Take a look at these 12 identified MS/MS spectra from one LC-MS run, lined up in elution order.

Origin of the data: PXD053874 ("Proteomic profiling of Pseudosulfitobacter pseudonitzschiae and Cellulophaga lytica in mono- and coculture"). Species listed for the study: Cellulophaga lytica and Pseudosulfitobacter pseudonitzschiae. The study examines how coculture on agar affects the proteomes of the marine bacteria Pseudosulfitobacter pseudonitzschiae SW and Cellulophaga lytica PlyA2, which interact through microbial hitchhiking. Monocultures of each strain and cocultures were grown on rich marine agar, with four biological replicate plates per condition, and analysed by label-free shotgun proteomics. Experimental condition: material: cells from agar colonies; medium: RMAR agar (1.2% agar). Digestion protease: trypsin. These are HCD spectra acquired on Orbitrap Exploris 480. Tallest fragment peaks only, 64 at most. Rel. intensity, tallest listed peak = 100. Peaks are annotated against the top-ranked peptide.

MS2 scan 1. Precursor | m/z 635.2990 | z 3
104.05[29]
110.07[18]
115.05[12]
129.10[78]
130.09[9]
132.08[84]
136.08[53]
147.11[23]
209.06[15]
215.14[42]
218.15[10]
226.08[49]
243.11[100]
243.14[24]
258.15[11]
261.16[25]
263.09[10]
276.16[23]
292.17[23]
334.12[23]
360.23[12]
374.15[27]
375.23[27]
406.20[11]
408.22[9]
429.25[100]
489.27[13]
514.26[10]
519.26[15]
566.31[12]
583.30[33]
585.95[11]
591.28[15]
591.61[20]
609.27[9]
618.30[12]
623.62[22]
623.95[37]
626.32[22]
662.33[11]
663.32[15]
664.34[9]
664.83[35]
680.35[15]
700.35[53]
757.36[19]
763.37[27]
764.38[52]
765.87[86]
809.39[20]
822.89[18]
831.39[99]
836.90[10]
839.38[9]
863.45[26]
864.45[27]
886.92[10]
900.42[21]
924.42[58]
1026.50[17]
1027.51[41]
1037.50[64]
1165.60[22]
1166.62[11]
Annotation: 147.11 -> y1; 218.15 -> y2; 429.25 -> y4; 566.31 -> y5; 680.35 -> y6; 809.39 -> y7; 924.42 -> y8; 1037.50 -> y9; 519.26 -> y9^2; 1165.60 -> y10; 583.30 -> y10^2; 664.83 -> y11^2; 700.35 -> y12^2; 765.87 -> y13^2; 831.39 -> y14^2; 243.11 -> b2; 374.15 -> b3; 129.10 -> y1-H2O; 130.09 -> y1-NH3; 663.32 -> y6-NH3; 757.36 -> y13-NH3^2; 822.89 -> y14-NH3^2; 886.92 -> y15-NH3^2; 226.08 -> b2-NH3; 263.09 -> MM internal; 292.17 -> YK internal; 334.12 -> MMA internal; 104.05 -> imm(M); 110.07 -> imm(H); 136.08 -> imm(Y)
Proposed sequence: NQMMAYKIDENHPNAK
Confidence: 99%
Alternatives: -
Mods: none
Molecular formula: C80H126N24O26S2
Monoisotopic mass: 1902.8717 Da

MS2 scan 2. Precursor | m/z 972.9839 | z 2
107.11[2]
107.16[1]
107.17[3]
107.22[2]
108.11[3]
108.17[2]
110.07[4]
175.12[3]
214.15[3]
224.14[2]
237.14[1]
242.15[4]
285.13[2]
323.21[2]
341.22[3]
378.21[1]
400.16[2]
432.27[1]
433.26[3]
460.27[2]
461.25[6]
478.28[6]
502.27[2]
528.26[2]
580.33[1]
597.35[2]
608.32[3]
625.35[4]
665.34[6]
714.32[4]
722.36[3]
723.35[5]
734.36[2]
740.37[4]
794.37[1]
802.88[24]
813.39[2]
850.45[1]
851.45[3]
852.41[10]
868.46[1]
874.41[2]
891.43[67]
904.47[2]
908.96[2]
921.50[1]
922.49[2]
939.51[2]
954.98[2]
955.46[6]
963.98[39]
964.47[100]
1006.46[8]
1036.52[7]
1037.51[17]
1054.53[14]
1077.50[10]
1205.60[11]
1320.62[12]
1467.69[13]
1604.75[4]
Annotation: 175.12 -> y1; 502.27 -> y5; 665.34 -> y6; 891.43 -> y8; 1006.46 -> y9; 1077.50 -> y10; 1205.60 -> y11; 1320.62 -> y12; 1467.69 -> y13; 1604.75 -> y14; 802.88 -> y14^2; 852.41 -> y15^2; 908.96 -> y16^2; 242.15 -> b2; 341.22 -> b3; 478.28 -> b4; 625.35 -> b5; 740.37 -> b6; 868.46 -> b7; 939.51 -> b8; 1054.53 -> b9; 874.41 -> y8-NH3; 224.14 -> b2-H2O; 323.21 -> b3-H2O; 460.27 -> b4-H2O; 461.25 -> b4-NH3; 608.32 -> b5-NH3; 723.35 -> b6-NH3; 850.45 -> b7-H2O; 851.45 -> b7-NH3; 921.50 -> b8-H2O; 922.49 -> b8-NH3; 1036.52 -> b9-H2O; 1037.51 -> b9-NH3; 214.15 -> a2; 597.35 -> a5; 963.98 -> precursor-H2O^2; 964.47 -> precursor-NH3^2; 237.14 -> VH internal; 285.13 -> HF internal; 400.16 -> HFD internal; 528.26 -> HFDK internal; 110.07 -> imm(H)
Proposed sequence: QLVHFDKADPEYGNGVR
Confidence: 99%
Alternatives: -
Mods: none
Molecular formula: C86H129N25O27
Monoisotopic mass: 1943.9490 Da

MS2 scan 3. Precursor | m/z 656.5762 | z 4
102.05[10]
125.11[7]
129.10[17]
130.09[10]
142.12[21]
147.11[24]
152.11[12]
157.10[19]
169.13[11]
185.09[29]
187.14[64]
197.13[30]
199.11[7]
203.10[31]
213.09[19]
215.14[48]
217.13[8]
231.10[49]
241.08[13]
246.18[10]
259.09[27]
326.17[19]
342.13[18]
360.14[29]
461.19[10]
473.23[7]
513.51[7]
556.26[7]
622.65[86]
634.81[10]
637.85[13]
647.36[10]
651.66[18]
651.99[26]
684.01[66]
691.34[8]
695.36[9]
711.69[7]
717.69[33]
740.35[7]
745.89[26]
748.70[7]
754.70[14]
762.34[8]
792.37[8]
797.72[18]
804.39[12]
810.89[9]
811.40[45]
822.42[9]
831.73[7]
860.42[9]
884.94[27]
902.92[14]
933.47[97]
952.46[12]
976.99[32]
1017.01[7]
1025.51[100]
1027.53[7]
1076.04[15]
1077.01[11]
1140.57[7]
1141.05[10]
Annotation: 147.11 -> y1; 246.18 -> y2; 647.36 -> y7; 637.85 -> y12^2; 695.36 -> y13^2; 745.89 -> y14^2; 811.40 -> y15^2; 884.94 -> y16^2; 933.47 -> y17^2; 622.65 -> y17^3; 976.99 -> y18^2; 651.66 -> y18^3; 1025.51 -> y19^2; 684.01 -> y19^3; 1076.04 -> y20^2; 717.69 -> y20^3; 1140.57 -> y21^2; 215.14 -> b2; 473.23 -> b4; 129.10 -> y1-H2O; 130.09 -> y1-NH3; 1017.01 -> y19-NH3^2; 197.13 -> b2-H2O; 326.17 -> b3-H2O; 556.26 -> b5-H2O; 740.35 -> b7-H2O; 187.14 -> a2; 157.10 -> PS-CO internal; 185.09 -> PS internal; 199.11 -> TP internal; 203.10 -> TE-CO internal; 213.09 -> TE-H2O internal; 231.10 -> TE internal; 241.08 -> EE-H2O internal; 259.09 -> EE internal; 342.13 -> TEE-H2O internal; 360.14 -> TEE internal; 461.19 -> TEET internal; 102.05 -> imm(E)
Proposed sequence: LTEETPSPFMTDKLRDDMGAAAVK
Confidence: 99%
Alternatives: -
Mods: none
Molecular formula: C112H183N29O39S2
Monoisotopic mass: 2622.2669 Da

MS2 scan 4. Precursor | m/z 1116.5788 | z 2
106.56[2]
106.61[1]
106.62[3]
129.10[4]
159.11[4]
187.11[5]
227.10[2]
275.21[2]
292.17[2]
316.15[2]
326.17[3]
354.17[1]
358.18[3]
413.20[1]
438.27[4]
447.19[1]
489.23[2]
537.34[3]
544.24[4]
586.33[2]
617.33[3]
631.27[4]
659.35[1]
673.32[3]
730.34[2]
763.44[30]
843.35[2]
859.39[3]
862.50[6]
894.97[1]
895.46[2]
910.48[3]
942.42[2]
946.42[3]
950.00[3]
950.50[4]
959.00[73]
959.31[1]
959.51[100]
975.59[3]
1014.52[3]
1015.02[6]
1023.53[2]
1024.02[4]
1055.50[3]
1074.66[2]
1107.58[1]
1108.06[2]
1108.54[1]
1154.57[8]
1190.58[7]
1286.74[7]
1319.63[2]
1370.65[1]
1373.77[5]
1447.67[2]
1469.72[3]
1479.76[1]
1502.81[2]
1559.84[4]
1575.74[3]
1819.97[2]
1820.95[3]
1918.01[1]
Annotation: 275.21 -> y2; 438.27 -> y3; 537.34 -> y4; 763.44 -> y6; 862.50 -> y7; 975.59 -> y8; 1074.66 -> y9; 1286.74 -> y11; 1373.77 -> y12; 1502.81 -> y13; 1559.84 -> y14; 910.48 -> y16^2; 959.00 -> y17^2; 1023.53 -> y18^2; 187.11 -> b2; 316.15 -> b3; 413.20 -> b4; 673.32 -> b6; 730.34 -> b7; 859.39 -> b8; 946.42 -> b9; 1370.65 -> b13; 1469.72 -> b14; 129.10 -> y1-H2O; 586.33 -> y10-H2O^2; 950.00 -> y17-H2O^2; 1014.52 -> y18-H2O^2; 1015.02 -> y18-NH3^2; 159.11 -> a2; 1108.06 -> precursor-NH3^2; 227.10 -> EP internal; 292.17 -> YK internal; 326.17 -> VEP internal; 358.18 -> PPY internal; 489.23 -> PEVY internal; 544.24 -> PPYGE internal; 617.33 -> PEVYK internal; 950.50 -> y17-H2O^2 iso1; 959.51 -> y17^2 iso1; 1024.02 -> y18^2 iso1
Proposed sequence: SVEPPYGESPDVIVPEVYKK
Confidence: 99%
Alternatives: -
Mods: none
Molecular formula: C103H158N22O33
Monoisotopic mass: 2231.1362 Da
Likely co-fragmented peptide: FGGGQLVQQEPDASSFPSGGIR, 2+, precursor 1117.54. Ions: 659.35 -> b7; 1190.58 -> y12; 1447.67 -> y14; 1575.74 -> y15

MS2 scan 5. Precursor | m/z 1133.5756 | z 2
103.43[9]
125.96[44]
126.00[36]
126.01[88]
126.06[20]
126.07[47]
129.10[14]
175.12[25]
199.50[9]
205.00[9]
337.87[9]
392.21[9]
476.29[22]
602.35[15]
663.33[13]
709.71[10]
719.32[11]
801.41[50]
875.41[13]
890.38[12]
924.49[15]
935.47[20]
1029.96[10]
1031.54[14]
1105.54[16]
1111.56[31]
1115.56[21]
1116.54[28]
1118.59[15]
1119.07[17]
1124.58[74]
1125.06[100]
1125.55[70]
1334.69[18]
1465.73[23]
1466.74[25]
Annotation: 175.12 -> y1; 476.29 -> y4; 935.47 -> y9; 1334.69 -> y13; 1465.73 -> y14; 801.41 -> b7; 1124.58 -> precursor-H2O^2; 1125.06 -> precursor-NH3^2
Proposed sequence: LSLSREDMSNVVGTATESTIR
Confidence: 90%
Alternatives: -
Mods: none
Molecular formula: C92H160N28O36S
Monoisotopic mass: 2265.1271 Da

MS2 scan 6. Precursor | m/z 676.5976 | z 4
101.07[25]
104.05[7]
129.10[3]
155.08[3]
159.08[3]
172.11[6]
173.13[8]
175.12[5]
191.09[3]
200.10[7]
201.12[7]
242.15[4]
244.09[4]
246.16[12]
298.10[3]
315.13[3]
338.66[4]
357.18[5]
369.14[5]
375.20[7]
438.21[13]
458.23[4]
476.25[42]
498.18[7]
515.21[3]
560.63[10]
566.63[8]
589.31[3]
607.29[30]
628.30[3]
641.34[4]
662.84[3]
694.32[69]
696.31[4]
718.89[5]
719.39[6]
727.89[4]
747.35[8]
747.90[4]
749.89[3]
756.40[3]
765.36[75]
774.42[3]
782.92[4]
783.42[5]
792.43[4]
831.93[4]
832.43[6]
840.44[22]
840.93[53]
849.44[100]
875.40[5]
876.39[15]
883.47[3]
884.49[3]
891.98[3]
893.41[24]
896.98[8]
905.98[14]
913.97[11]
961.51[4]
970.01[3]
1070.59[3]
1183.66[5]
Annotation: 175.12 -> y1; 246.16 -> y2; 375.20 -> y3; 476.25 -> y4; 607.29 -> y5; 694.32 -> y6; 765.36 -> y7; 893.41 -> y8; 200.10 -> b2; 315.13 -> b3; 515.21 -> b5; 628.30 -> b6; 884.49 -> b8; 727.89 -> b13^2; 849.44 -> b16^2; 566.63 -> b16^3; 905.98 -> b17^2; 970.01 -> b18^2; 338.66 -> y6-H2O^2; 747.35 -> y7-H2O; 875.40 -> y8-H2O; 876.39 -> y8-NH3; 438.21 -> y8-H2O^2; 298.10 -> b3-NH3; 369.14 -> b4-NH3; 498.18 -> b5-NH3; 662.84 -> b12-NH3^2; 718.89 -> b13-H2O^2; 719.39 -> b13-NH3^2; 747.90 -> b14-NH3^2; 782.92 -> b15-H2O^2; 783.42 -> b15-NH3^2; 840.44 -> b16-H2O^2; 840.93 -> b16-NH3^2; 896.98 -> b17-H2O^2; 961.51 -> b18-NH3^2; 101.07 -> a1; 172.11 -> a2; 159.08 -> AS internal; 242.15 -> IQ internal; 244.09 -> NE internal; 357.18 -> LNE internal; 104.05 -> imm(M)
Proposed sequence: QADAELKKLNETLGADIQASMTEAR
Confidence: 99%
Alternatives: -
Mods: none
Molecular formula: C112H191N33O42S
Monoisotopic mass: 2702.3545 Da

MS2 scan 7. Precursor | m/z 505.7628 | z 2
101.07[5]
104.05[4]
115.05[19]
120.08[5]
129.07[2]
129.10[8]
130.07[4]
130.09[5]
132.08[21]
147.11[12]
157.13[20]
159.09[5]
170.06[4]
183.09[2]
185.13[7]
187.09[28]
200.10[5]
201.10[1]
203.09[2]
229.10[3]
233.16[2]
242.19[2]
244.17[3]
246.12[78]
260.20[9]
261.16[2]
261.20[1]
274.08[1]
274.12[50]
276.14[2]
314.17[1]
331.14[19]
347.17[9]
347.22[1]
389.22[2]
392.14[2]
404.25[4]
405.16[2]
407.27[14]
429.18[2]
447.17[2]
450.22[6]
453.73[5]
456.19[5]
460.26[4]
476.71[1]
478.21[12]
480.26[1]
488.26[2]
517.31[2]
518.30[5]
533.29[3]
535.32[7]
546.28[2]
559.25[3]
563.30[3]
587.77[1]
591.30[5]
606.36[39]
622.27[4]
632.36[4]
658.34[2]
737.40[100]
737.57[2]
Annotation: 147.11 -> y1; 260.20 -> y2; 407.27 -> y3; 535.32 -> y4; 606.36 -> y5; 737.40 -> y6; 274.12 -> b2; 405.16 -> b3; 129.10 -> y1-H2O; 130.09 -> y1-NH3; 242.19 -> y2-H2O; 517.31 -> y4-H2O; 518.30 -> y4-NH3; 453.73 -> y7-NH3^2; 246.12 -> a2; 200.10 -> AQ internal; 203.09 -> MA internal; 233.16 -> FL-CO internal; 261.16 -> FL internal; 276.14 -> QF internal; 331.14 -> MAQ internal; 347.17 -> AQF internal; 389.22 -> QFL internal; 460.26 -> AQFL internal; 478.21 -> MAQF internal; 101.07 -> imm(Q); 104.05 -> imm(M); 120.08 -> imm(F); 159.09 -> imm(W)
Proposed sequence: SWMAQFLK
Confidence: 99%
Alternatives: -
Mods: none
Molecular formula: C48H71N11O11S
Monoisotopic mass: 1009.5055 Da

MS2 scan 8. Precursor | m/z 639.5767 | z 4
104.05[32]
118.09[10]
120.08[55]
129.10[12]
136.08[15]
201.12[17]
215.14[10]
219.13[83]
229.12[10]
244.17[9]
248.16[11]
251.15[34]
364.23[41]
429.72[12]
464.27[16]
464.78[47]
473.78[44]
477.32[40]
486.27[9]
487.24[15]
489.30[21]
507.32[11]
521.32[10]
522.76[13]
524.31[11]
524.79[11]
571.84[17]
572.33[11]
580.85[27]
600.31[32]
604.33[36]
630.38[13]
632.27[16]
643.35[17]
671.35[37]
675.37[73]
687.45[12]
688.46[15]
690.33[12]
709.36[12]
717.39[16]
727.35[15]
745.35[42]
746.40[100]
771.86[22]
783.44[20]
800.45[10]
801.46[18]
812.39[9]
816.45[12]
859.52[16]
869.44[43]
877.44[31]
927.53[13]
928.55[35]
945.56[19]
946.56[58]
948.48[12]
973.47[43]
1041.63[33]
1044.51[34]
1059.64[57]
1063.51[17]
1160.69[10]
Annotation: 244.17 -> y2; 487.24 -> y4; 675.37 -> y11^2; 869.44 -> y15^2; 486.27 -> b4; 600.31 -> b5; 671.35 -> b6; 129.10 -> y1-H2O; 717.39 -> y12-NH3^2; 120.08 -> imm(F)
Proposed sequence: RESLNAFGDDTVFLEKFVENPK
Confidence: 90%
Alternatives: -
Mods: none
Molecular formula: C115H175N29O37
Monoisotopic mass: 2554.2704 Da

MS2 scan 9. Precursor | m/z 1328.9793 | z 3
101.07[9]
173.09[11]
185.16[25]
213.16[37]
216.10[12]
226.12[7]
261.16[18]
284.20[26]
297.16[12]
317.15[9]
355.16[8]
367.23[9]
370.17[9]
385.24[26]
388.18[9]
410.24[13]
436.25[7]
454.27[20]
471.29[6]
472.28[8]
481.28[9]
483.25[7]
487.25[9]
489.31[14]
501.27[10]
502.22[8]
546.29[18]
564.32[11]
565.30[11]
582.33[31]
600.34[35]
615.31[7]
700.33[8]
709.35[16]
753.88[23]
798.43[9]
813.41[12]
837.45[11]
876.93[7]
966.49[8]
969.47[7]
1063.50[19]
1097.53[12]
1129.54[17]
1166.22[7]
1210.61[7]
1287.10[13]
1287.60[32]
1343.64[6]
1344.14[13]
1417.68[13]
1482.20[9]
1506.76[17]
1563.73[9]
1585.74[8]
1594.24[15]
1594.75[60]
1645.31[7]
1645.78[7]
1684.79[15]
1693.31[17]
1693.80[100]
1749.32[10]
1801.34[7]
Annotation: 261.16 -> y2; 546.29 -> y5; 709.35 -> y6; 837.45 -> y7; 966.49 -> y8; 1097.53 -> y9; 1210.61 -> y10; 1506.76 -> y13; 753.88 -> y13^2; 969.47 -> y18^2; 1287.10 -> y24^2; 1343.64 -> y25^2; 1594.24 -> y29^2; 1693.31 -> y31^2; 213.16 -> b2; 284.20 -> b3; 385.24 -> b4; 472.28 -> b5; 600.34 -> b6; 798.43 -> b8; 1585.74 -> y29-NH3^2; 1684.79 -> y31-NH3^2; 367.23 -> b4-H2O; 454.27 -> b5-H2O; 582.33 -> b6-H2O; 185.16 -> a2; 173.09 -> AT internal; 216.10 -> SQ internal; 226.12 -> QP internal; 297.16 -> PAQ internal; 317.15 -> TSQ internal; 388.18 -> ATSQ internal; 410.24 -> PAQL internal; 615.31 -> PQEFI internal; 700.33 -> PTPQEF internal; 101.07 -> imm(Q); 1287.60 -> y24^2 iso1; 1344.14 -> y25^2 iso1
Proposed sequence: VLATSQPTPQEFIGTNDTFGESGTPAQLMEKYGLDNK
Confidence: 90%
Alternatives: -
Mods: none
Molecular formula: C174H270N44O61S
Monoisotopic mass: 3983.9099 Da

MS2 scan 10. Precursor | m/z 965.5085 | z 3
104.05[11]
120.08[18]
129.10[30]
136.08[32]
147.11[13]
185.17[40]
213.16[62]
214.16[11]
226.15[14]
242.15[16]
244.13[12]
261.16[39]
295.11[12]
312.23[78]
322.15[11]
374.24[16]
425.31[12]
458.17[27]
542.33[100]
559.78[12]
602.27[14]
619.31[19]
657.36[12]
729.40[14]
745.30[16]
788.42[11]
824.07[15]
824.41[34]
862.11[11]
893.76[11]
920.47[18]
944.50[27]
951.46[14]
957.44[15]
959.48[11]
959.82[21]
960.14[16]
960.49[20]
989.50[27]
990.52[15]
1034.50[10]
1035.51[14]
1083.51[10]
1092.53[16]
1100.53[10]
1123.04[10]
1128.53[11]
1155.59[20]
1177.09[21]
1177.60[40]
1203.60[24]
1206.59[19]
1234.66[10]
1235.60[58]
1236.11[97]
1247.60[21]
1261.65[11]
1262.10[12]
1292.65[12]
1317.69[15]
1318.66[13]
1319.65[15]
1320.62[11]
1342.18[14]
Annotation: 147.11 -> y1; 261.16 -> y2; 374.24 -> y3; 542.33 -> y5; 657.36 -> y6; 989.50 -> y9; 559.78 -> y10^2; 1247.60 -> y11; 1123.04 -> y19^2; 1235.60 -> y21^2; 213.16 -> b2; 312.23 -> b3; 425.31 -> b4; 1177.09 -> b20^2; 1317.69 -> b23^2; 129.10 -> y1-H2O; 244.13 -> y2-NH3; 1100.53 -> y10-H2O; 1203.60 -> y21-CH4SO^2; 944.50 -> b16-H2O^2; 185.17 -> a2; 959.82 -> precursor-NH3^3; 226.15 -> PK internal; 729.40 -> PKIDQF internal; 104.05 -> imm(M); 120.08 -> imm(F); 136.08 -> imm(Y); 1177.60 -> b20^2 iso1; 1236.11 -> y21^2 iso1
Proposed sequence: IVVLPKIDQFYSMIEEGM(+15.99)KDPAINK
Confidence: 99%
Alternatives: -
Mods: oxidation on M18
Molecular formula: C131H212N30O39S2
Monoisotopic mass: 2893.4969 Da

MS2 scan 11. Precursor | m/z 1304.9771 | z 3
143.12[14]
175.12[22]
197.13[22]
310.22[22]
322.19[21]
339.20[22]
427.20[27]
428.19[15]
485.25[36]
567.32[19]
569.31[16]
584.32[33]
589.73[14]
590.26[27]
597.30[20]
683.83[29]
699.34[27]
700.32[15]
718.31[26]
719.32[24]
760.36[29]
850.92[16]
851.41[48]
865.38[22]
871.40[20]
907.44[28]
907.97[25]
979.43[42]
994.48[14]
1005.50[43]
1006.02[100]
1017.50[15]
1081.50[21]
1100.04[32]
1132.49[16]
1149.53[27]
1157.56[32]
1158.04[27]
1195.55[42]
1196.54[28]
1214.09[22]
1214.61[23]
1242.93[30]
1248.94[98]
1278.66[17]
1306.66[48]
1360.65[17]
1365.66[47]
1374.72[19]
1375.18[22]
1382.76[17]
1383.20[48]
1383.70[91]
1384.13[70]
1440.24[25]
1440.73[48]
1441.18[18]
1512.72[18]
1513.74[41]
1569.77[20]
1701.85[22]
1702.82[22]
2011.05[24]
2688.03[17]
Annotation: 175.12 -> y1; 322.19 -> y2; 485.25 -> y3; 584.32 -> y4; 699.34 -> y5; 907.44 -> y7; 994.48 -> y8; 1081.50 -> y9; 1195.55 -> y10; 1365.66 -> y12; 1512.72 -> y13; 850.92 -> y15^2; 1005.50 -> y18^2; 597.30 -> b7; 760.36 -> b8; 1149.53 -> b11; 871.40 -> b9-NH3; 1017.50 -> b10-H2O; 1132.49 -> b11-NH3; 143.12 -> a2; 569.31 -> a7; 310.22 -> PVL internal; 339.20 -> PLQ internal; 427.20 -> PSGGQ internal; 590.26 -> PSGGQY internal
Proposed sequence: GLPSGGQYQFNPLQIDGMPVLSTFGLNSSAHDVYFR
Confidence: 90%
Alternatives: -
Mods: none
Molecular formula: C177H262N46O53S
Monoisotopic mass: 3911.8941 Da

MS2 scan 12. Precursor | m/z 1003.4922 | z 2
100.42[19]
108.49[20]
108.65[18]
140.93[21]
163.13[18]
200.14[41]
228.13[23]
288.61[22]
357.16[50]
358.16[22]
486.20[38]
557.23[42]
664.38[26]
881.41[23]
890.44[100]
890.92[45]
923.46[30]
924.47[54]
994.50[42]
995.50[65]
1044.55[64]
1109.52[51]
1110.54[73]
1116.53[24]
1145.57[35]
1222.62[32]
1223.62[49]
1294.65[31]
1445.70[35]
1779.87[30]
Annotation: 664.38 -> y6; 923.46 -> y9; 994.50 -> y10; 1109.52 -> y11; 1222.62 -> y12; 228.13 -> b2; 881.41 -> y17-NH3^2; 200.14 -> a2; 357.16 -> PMQ internal; 486.20 -> PMQE internal; 557.23 -> PMQEA internal
Proposed sequence: NIPMQEALDAGAMALFGEK
Confidence: 90%
Alternatives: -
Mods: none
Molecular formula: C87H140N22O28S2
Monoisotopic mass: 2004.9649 Da